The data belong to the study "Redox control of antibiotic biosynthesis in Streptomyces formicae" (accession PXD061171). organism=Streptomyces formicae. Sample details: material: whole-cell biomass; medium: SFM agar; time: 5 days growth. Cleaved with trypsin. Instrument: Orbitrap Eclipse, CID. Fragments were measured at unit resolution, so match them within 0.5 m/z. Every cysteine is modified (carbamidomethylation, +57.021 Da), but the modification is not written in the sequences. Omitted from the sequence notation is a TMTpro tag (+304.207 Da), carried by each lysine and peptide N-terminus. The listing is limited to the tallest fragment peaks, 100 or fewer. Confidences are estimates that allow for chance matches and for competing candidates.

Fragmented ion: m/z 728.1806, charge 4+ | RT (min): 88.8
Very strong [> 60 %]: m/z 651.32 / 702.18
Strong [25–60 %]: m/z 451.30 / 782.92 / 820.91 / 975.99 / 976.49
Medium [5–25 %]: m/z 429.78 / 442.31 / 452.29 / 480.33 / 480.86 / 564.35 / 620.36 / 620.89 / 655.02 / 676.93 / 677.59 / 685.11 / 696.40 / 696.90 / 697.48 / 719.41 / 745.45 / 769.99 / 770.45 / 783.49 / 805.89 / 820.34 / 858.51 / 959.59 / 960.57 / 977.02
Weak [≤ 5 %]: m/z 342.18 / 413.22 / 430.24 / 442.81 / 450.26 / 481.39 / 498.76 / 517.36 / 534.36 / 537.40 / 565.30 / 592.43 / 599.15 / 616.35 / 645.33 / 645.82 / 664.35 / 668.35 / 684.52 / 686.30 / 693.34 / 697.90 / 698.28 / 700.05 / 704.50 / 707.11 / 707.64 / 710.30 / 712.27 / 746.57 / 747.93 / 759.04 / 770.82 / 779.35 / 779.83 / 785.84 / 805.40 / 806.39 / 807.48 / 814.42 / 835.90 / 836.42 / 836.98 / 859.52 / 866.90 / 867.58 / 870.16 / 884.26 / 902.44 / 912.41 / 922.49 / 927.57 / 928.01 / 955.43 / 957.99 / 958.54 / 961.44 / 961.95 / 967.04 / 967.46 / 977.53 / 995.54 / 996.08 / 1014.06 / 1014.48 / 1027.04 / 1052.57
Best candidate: LVVELTPDEADALGDALKK
Confidence: firm, 99%
Molecular formula: C112[13C]21H224N24[15N]6O40; Matched intensity: 33%; Cleavages seen: 8 of 18; Protein: DUF3117 domain-containing protein (J4032_06065, A0ABY3WHQ3); Location: 34-52; Taxon: Streptomyces formicae; Measured neutral mass: 2908.693 Da; Order taken from the database: L1-V3, P7-A10, D11-A12, G14-K18
Interpreted peaks: y1 at 451.30; y6(2+) at 620.36; y7(2+) at 676.93; y9(2+) at 769.99; y13(2+) at 976.49; b3 at 616.35; b4 at 745.45; b5 at 858.51; b6 at 959.59; b6(2+) at 480.33; b9(2+) or y13(3+) at 651.32; y1 isotope at 452.29; b4 isotope at 746.57; b5 isotope at 859.52; b6 isotope at 960.57